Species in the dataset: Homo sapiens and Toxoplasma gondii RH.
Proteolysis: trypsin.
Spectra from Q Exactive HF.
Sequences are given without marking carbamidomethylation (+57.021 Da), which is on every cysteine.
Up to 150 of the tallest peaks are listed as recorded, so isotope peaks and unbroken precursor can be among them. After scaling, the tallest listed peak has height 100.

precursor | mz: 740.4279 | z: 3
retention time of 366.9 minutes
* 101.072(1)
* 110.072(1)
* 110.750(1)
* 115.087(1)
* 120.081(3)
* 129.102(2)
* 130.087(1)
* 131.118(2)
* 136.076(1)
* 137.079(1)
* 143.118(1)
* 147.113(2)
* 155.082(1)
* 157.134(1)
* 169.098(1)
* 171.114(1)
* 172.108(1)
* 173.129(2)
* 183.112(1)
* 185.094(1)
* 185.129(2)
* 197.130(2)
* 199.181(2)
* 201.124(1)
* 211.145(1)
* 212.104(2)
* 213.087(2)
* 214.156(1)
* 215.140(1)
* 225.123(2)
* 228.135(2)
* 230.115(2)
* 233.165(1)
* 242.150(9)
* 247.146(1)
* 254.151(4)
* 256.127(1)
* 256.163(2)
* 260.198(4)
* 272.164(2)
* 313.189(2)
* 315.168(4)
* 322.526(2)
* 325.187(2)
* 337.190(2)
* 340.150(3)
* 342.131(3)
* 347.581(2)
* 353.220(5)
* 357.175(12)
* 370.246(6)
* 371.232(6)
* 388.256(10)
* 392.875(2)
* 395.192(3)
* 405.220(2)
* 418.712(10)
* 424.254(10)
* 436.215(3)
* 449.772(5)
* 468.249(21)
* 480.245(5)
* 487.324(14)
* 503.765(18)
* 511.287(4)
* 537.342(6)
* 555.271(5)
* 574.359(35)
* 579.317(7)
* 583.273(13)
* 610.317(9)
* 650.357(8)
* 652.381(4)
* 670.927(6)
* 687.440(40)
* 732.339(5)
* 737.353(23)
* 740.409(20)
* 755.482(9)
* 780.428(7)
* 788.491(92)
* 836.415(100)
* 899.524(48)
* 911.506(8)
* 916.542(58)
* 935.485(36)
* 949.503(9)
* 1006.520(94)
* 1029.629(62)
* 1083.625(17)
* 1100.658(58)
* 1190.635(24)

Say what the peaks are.
- y1 +K, 147.113
- y2 +L, 260.198
- y3 +Q, 388.256
- y4 +V, 487.324
- y5 +S, 574.359
- y6 +L, 687.440
- y7 +T, 788.491
- y8 +Q, 916.542
- y9 +L, 1029.629
- y10 +A, 1100.658
- b2 +LQ, 242.150
- b3 +D, 357.175
- b5 +PE, 583.273
- b7 +PG, 737.353
- b8 +V, 836.415
- b9 +V, 935.485
- b10 +A, 1006.520
- b12 +LA, 1190.635
- y1-H2O, 129.102
- y1-NH3, 130.087
- y3-H2O, 370.246
- y3-NH3, 371.232
- y8-NH3, 899.524
- y8-H2O++, 449.772
- b2-NH3, 225.123
- b3-NH3, 340.150
- b4-H2O, 436.215
- a2, 214.156
- int. VA-CO, 143.118
- int. PG, 155.082
- int. AL-CO, 157.134
- int. VA, 171.114
- int. LS-CO, 173.129
- int. LS-H2O, 183.112
- int. DP-CO, 185.094
- int. AL, 185.129
- int. TL-H2O, 197.130
- int. LS, 201.124
- int. QT-H2O, 212.104
- int. DP, 213.087
- int. TL, 215.140
- int. VQ, 228.135
- int. QT, 230.115
- int. PGV, 254.151
- int. ALQ, 313.189
- int. SVQ, 315.168
- int. DPE, 342.131
- int. PGVV, 353.220
- int. PGVVA, 424.254
- int. PEPGV, 480.245
- int. PGVVAL, 537.342
- int. PEPGVV, 579.317
- Q immonium, 101.072

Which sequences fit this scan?
LQDPEPGVVALALQTLSVQLK
Conf.: confident